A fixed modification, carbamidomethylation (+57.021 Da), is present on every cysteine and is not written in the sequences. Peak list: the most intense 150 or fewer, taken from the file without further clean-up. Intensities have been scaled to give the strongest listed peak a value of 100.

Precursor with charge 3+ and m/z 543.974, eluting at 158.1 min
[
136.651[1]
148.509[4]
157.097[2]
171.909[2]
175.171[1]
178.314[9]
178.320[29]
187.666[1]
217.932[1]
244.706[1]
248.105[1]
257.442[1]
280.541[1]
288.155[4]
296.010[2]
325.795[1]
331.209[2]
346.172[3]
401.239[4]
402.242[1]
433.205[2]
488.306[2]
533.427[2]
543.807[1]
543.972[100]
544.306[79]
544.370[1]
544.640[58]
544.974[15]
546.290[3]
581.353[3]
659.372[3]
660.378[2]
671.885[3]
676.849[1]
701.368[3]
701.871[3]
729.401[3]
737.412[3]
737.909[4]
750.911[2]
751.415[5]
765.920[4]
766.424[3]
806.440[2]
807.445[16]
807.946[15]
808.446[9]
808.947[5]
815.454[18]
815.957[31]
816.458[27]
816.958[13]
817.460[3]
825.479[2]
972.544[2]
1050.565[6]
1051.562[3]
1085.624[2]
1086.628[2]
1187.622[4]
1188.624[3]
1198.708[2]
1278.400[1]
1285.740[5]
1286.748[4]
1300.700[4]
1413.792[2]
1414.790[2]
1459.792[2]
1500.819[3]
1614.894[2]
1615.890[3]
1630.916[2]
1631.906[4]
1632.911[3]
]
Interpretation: VGDGSLLFLMHLLSK (0.99)
Molecular formula: C75H124N18O20S; Monoisotopic mass: 1628.8960 Da; Explained intensity: 74%; Backbone bonds with an ion: 13 of 14; Observed mass: 1628.900 Da
Fragment matches: y13^2 737.412; y14^2 765.920; z3 331.209; z5 581.353; z7 825.479; z8 972.544; z9 1085.624; z10 1198.708; z11 1285.740; z12^2 671.885; z13^2 729.401; b2 157.097; c4 346.172; c5 433.205; c6 546.290; c7 659.372; c10 1050.565; c11 1187.622; c12 1300.700; c13 1413.792; c14 1500.819; c14^2 750.911; z11+1 1286.748; precursor^3 543.972; precursor^2 815.454; precursor^3 13C 544.306; precursor^3 13C2 544.640; precursor^3 13C3 544.974; c7 13C 660.378; y13^2 13C 737.909; y14^2 13C 766.424; precursor^2 13C 815.957; precursor^2 13C2 816.458; precursor^2 13C3 816.958; c10 13C 1051.562; z9 13C 1086.628; c11 13C 1188.624; c13 13C 1414.790

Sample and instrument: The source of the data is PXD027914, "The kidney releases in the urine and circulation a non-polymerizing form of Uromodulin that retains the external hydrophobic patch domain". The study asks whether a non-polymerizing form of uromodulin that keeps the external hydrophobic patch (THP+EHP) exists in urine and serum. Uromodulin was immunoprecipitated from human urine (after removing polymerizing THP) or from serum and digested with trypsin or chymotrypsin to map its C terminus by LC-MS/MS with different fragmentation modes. Experimental condition: organism: Homo sapiens; method: Orbitrap Fusion Lumos, trypsin digest, EThcD. Digestion protease: trypsin. MS/MS fragmentation: EThcD.